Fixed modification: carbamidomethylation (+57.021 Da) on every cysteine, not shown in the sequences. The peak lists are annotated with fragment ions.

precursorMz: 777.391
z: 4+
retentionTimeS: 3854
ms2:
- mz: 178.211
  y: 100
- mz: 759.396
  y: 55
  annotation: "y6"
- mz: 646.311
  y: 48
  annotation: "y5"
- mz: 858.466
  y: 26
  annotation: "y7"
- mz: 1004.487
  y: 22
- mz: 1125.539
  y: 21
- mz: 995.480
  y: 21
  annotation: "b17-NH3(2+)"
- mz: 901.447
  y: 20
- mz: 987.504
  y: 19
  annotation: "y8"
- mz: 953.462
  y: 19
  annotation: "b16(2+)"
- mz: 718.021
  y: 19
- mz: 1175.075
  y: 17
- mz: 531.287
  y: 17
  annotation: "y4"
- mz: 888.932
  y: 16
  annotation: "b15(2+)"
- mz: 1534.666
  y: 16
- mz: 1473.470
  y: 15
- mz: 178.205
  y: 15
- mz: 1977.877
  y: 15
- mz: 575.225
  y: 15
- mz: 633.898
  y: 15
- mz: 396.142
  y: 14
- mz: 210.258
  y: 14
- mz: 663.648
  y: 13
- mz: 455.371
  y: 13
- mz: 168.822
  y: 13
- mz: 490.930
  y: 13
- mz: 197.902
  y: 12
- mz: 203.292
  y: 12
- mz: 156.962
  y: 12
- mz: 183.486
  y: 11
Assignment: LGYQHLPQDHFTPLEETLEVLDEQVR - 90%
Mods: none; Calculated monoisotopic mass: 3105.5407 Da; Matched intensity: 35%; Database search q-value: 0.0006; Observed mass: 3105.535 Da; Residues the ladder does not order: L1-E15, T17-L18, E23-R26

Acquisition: The enzyme used for digestion was trypsin. Acquired on Orbitrap Fusion Lumos with HCD.